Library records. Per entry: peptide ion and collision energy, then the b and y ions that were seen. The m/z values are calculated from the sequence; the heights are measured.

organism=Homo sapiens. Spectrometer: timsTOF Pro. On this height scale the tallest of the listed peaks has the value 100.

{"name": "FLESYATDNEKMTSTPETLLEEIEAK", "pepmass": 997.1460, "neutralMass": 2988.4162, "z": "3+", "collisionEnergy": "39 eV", "ions": [[390.202, 72.1, "b3"], [460.277, 61.0, "y4"], [477.234, 62.5, "b4"], [636.340, 85.3, "y11++"], [640.298, 35.3, "b5"], [649.799, 47.1, "b11++"], [686.864, 86.0, "y12++"], [711.335, 44.1, "b6"], [715.319, 100.0, "b12++"], [718.362, 6.6, "y6"], [765.843, 54.4, "b13++"], [780.904, 45.6, "y14++"], [831.446, 32.3, "y7"], [859.883, 94.9, "b15++"], [927.409, 47.1, "b8"], [944.530, 68.4, "y8"], [1023.454, 33.8, "b18++"], [1079.996, 66.9, "b19++"], [1140.052, 95.6, "y20++"], [1175.570, 44.1, "y21++"], [1265.581, 49.3, "b22++"], [1271.673, 39.0, "y11"], [1298.590, 16.2, "b11"], [1300.618, 44.1, "y23++"], [1365.139, 7.4, "y24++"], [1386.644, 36.8, "b24++"]]}

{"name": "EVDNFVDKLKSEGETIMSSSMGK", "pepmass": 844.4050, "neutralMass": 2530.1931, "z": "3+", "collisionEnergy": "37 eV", "ions": [[458.188, 61.2, "b4"], [509.239, 29.1, "y5"], [596.271, 46.3, "y6"], [605.257, 71.6, "b5"], [638.333, 58.2, "b11++"], [704.325, 37.3, "b6"], [727.311, 51.5, "y7"], [731.365, 100.0, "b13++"], [795.886, 62.0, "b14++"], [819.352, 38.1, "b7"], [846.410, 93.3, "b15++"], [902.952, 72.4, "b16++"], [941.443, 64.2, "y9"], [963.979, 53.0, "y18++"], [1060.531, 40.3, "b9"], [1070.486, 6.7, "y10"], [1094.535, 40.3, "y20++"], [1256.550, 6.7, "y12"]]}

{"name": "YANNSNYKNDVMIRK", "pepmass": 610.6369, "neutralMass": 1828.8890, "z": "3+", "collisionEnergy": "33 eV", "ions": [[303.214, 41.9, "y2"], [416.298, 69.8, "y3"], [547.338, 58.2, "y4"], [646.407, 50.4, "y5"], [741.380, 36.4, "y12++"], [761.434, 75.2, "y6"], [798.402, 76.0, "y13++"], [833.920, 100.0, "y14++"], [842.399, 36.4, "b14++"], [875.477, 34.1, "y7"], [1003.572, 69.8, "y8"], [1184.497, 7.0, "b10"]]}

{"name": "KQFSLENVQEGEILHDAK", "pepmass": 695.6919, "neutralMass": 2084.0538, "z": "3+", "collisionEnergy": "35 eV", "ions": [[404.229, 38.1, "b3"], [537.783, 100.0, "b9++"], [570.288, 62.7, "y10++"], [583.320, 55.2, "y5"], [604.345, 55.2, "b5"], [630.815, 6.7, "b11++"], [696.404, 63.4, "y6"], [733.388, 18.7, "b6"], [841.423, 34.3, "y15++"], [847.431, 66.4, "b7"], [882.468, 53.0, "y8"], [914.957, 41.0, "y16++"], [934.463, 49.2, "b16++"], [946.499, 45.5, "b8"], [969.981, 64.9, "b17++"], [1011.511, 92.5, "y9"], [1074.558, 51.5, "b9"], [1139.569, 18.7, "y10"]]}

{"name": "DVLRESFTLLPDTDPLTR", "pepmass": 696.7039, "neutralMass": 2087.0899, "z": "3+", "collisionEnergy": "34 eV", "ions": [[389.251, 65.6, "y3"], [457.733, 100.0, "y8++"], [474.743, 93.1, "b8++"], [486.303, 45.8, "y4"], [531.285, 71.8, "b9++"], [601.330, 72.5, "y5"], [702.378, 42.7, "y6"], [817.405, 71.0, "y7"], [847.431, 60.3, "b7"], [914.458, 98.5, "y8"], [948.479, 59.5, "b8"], [1027.542, 37.4, "y9"], [1061.563, 87.0, "b9"], [1140.626, 18.3, "y10"], [1174.647, 28.2, "b10"]]}

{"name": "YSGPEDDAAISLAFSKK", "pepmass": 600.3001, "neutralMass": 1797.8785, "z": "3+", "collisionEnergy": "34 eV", "ions": [[275.208, 78.0, "y2"], [362.240, 69.9, "y3"], [509.308, 65.0, "y4"], [580.345, 45.5, "y5"], [633.340, 67.5, "y12++"], [746.388, 100.0, "y14++"], [764.273, 60.2, "b7"], [780.461, 97.5, "y7"], [818.415, 52.9, "y16++"], [893.545, 50.4, "y8"], [906.348, 42.3, "b9"], [1019.432, 33.3, "b10"], [1150.647, 46.3, "y11"], [1265.674, 7.3, "y12"]]}

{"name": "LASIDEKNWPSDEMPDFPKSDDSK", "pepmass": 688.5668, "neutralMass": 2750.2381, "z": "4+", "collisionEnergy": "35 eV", "ions": [[272.160, 67.5, "b3"], [349.172, 80.5, "y3"], [568.267, 79.7, "y10++"], [633.787, 100.0, "y11++"], [679.326, 94.3, "y6"], [698.308, 74.8, "y12++"], [755.822, 56.1, "y13++"], [776.378, 56.1, "y7"], [847.864, 71.5, "y15++"], [857.393, 51.2, "b15++"], [871.452, 22.8, "b8"], [923.447, 51.2, "y8"], [1135.527, 56.1, "y10"], [1202.044, 7.3, "b21++"]]}

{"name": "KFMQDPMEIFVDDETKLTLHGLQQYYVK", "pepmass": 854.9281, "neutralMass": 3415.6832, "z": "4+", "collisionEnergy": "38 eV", "ions": [[276.171, 62.2, "b2"], [374.178, 53.3, "b6++"], [407.211, 37.8, "b3"], [439.699, 100.0, "b7++"], [499.769, 63.9, "y8++"], [504.220, 56.1, "b8++"], [535.270, 31.1, "b4"], [560.762, 38.9, "b9++"], [568.298, 55.0, "y9++"], [572.308, 38.9, "y4"], [634.296, 55.0, "b10++"], [650.297, 47.2, "b5"], [675.364, 52.8, "y11++"], [700.366, 32.8, "y5"], [731.906, 31.1, "y12++"], [747.349, 20.6, "b6"], [795.954, 11.1, "y13++"], [828.425, 12.8, "y6"], [846.478, 42.8, "y14++"], [878.390, 43.9, "b7"], [968.512, 60.5, "y16++"], [998.531, 59.4, "y8"], [1007.432, 49.4, "b8"], [1026.026, 34.4, "y17++"], [1075.560, 38.9, "y18++"], [1120.517, 46.1, "b9"], [1135.589, 43.9, "y9"], [1141.558, 45.0, "b19++"], [1149.094, 34.4, "y19++"], [1205.636, 43.9, "y20++"], [1267.585, 30.6, "b10"], [1384.204, 32.8, "y23++"], [1441.718, 62.2, "y24++"], [1481.680, 29.4, "b12"]]}

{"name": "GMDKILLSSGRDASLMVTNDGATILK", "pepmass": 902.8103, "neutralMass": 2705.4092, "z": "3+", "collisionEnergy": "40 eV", "ions": [[545.275, 54.4, "b5"], [602.387, 61.6, "y6"], [637.332, 66.9, "b12++"], [658.359, 84.8, "b6"], [716.367, 78.6, "b14++"], [771.443, 49.1, "b7"], [831.457, 100.0, "y8"], [838.429, 76.8, "b16++"], [932.505, 66.9, "y9"], [938.487, 45.5, "b18++"], [1025.036, 58.9, "y20++"], [1031.573, 58.1, "y10"], [1053.022, 89.3, "b20++"], [1081.533, 63.4, "b21++"], [1081.578, 67.9, "y21++"], [1138.120, 78.6, "y22++"], [1158.630, 80.4, "b11"], [1162.614, 72.3, "y11"], [1167.575, 58.1, "b23++"], [1224.117, 74.1, "b24++"], [1259.681, 25.9, "y24++"]]}

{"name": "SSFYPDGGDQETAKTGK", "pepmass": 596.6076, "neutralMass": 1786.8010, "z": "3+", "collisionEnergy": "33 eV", "ions": [[305.182, 46.8, "y3"], [433.277, 41.1, "y4"], [582.256, 100.0, "b5"], [605.362, 47.5, "y6"], [652.310, 79.7, "y13++"], [733.842, 67.1, "y14++"], [734.404, 23.4, "y7"], [754.304, 5.7, "b7"], [862.463, 5.7, "y8"], [1091.533, 25.3, "y11"], [1206.560, 31.0, "y12"], [1303.612, 46.8, "y13"], [1355.539, 5.7, "b13"]]}

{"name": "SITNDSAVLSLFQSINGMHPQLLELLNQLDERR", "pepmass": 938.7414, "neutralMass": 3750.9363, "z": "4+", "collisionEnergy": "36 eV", "ions": [[788.378, 60.7, "b8"], [868.986, 85.7, "y14++"], [901.463, 34.5, "b9"], [1031.547, 100.0, "y17++"], [1188.626, 58.3, "y20++"]]}